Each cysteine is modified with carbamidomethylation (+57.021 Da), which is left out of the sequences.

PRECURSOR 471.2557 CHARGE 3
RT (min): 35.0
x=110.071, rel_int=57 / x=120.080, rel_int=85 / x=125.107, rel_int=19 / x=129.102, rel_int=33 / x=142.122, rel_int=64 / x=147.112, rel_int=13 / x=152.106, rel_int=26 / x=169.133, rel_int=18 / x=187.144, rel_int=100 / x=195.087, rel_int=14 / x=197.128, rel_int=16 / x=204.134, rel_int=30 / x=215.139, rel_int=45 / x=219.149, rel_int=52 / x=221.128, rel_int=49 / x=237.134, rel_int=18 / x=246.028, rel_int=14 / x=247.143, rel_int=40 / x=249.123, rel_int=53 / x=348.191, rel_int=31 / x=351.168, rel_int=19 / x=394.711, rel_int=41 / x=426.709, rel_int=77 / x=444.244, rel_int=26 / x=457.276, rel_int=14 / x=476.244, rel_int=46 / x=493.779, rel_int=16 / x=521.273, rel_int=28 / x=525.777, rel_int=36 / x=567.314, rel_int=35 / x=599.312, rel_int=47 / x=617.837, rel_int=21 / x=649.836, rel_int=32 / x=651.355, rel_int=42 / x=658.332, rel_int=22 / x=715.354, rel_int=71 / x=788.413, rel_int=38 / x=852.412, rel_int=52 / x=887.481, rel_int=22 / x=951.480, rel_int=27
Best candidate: LTFVVHGHGLM[Oxidation]GK [confident]
PTMs: oxidation on M11; Chemical formula: C64H102N18O16S; Monoisotopic mass: 1410.7442 Da; Mass error: +0.8 ppm; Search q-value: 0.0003
Interpreted peaks:
110.071 → Imm-H
120.080 → Imm-F
129.102 → y1-H2O
147.112 → y1
187.144 → a2
195.087 → HG internal
197.128 → b2-H2O
204.134 → y2
215.139 → b2
219.149 → FV-CO internal
221.128 → TF-CO internal
237.134 → VH internal
247.143 → FV internal
249.123 → TF internal
348.191 → TFV internal
351.168 → y3
394.711 → y8-CH4SO++
426.709 → y8++
444.244 → y9-CH4SO++
457.276 → y5-CH4SO
476.244 → y9++
493.779 → y10-CH4SO++
521.273 → y5
525.777 → y10++
567.314 → y11-CH4SO++
599.312 → y11++
617.837 → y12-CH4SO++
649.836 → y12++
651.355 → y7-CH4SO
658.332 → y6
715.354 → y7
788.413 → y8-CH4SO
852.412 → y8
887.481 → y9-CH4SO
951.480 → y9

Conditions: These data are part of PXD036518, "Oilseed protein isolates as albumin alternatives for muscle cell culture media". The sample: organism: Brassica napus; material: rapeseed protein isolate; extract: alkaline extraction, acid precipitation, soluble at pH 7.2, ultrafiltration 3 kDa. Enzyme: trypsin. Instrument used: Orbitrap Exploris 480. Fragmentation used: HCD.